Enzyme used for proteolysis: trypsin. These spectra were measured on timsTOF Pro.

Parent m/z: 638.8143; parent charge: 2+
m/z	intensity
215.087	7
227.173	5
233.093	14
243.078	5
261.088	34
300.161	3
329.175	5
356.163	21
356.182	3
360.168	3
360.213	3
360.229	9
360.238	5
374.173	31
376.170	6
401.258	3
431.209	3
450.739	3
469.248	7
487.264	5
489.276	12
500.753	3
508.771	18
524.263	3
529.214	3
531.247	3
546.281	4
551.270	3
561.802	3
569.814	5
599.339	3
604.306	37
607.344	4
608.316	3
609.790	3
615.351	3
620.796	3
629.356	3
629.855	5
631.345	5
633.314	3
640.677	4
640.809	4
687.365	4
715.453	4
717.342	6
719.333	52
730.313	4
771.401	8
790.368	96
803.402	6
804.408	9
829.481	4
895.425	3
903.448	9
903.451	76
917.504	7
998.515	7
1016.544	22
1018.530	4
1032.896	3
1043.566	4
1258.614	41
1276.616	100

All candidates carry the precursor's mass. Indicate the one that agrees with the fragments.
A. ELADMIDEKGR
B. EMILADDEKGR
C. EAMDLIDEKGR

B.

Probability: 99%
Interpreted peaks:
ion	m/z
int IL	227.173
a2	233.093
b2-18	243.078
b2	261.088
b3-18	356.163
y6^2	360.168
y3	360.238
b3	374.173
b4-18	469.248
b4	487.264
y4	489.276
y9^2	508.771
y5	604.306
y6	719.333
y7	790.368
y8	903.451
y9-18	998.515
y9	1016.544
prec	1276.616